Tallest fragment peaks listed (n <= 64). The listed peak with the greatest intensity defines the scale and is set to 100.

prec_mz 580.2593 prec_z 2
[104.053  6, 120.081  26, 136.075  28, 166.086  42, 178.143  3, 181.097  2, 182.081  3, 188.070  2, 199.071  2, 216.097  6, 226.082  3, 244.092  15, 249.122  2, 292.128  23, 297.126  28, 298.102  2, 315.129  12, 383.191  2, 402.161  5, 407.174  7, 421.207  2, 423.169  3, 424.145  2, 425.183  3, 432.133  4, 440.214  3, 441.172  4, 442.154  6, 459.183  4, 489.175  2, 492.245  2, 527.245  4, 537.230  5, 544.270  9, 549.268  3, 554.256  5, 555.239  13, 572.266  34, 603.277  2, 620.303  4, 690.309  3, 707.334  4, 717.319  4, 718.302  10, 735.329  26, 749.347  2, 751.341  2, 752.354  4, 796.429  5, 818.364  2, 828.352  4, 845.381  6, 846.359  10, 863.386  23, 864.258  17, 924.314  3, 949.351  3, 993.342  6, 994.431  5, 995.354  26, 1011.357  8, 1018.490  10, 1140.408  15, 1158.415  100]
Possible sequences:
  NEASGLYQMF | firm, 99%
Chemical formula: C51H74N12O17S; Theoretical neutral mass: 1158.5016 Da; Mass error: +2.1 ppm; Explained intensity: 60%; Source protein: FAD-dependent oxidoreductase domain-containing protein 2 (FOXRED2, Q8IWF2); Location: 441-450; Neutral mass: 1158.504 Da
Peaks accounted for:
y1: 166.086
y2: 297.126
y3: 425.183
y7: 845.381
b2: 244.092
b3: 315.129
b4: 402.161
b5: 459.183
b6: 572.266
b7: 735.329
b8: 863.386
b9: 994.431
y3-H2O: 407.174
y7-NH3: 828.352
b2-H2O: 226.082
b3-NH3: 298.102
b5-H2O: 441.172
b5-NH3: 442.154
b6-H2O: 554.256
b6-NH3: 555.239
b7-H2O: 717.319
b7-NH3: 718.302
b8-NH3: 846.359
a2: 216.097
a6: 544.270
a7: 707.334
internal YQ: 292.128
internal SGLY: 421.207
internal YQM: 423.169
imm(M): 104.053
imm(F): 120.081
imm(Y): 136.075

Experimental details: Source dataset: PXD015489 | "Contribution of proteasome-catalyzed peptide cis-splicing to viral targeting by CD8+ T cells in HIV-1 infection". Sample origin: Homo sapiens. The sample: strain: C8166; material: T cell line cells; treatment: HIV-1 IIIB infection; extract: HLA class I-bound peptides (W6/32 immunoprecipitation). Prep note: protease digestion skipped. Recorded on Orbitrap Fusion Lumos.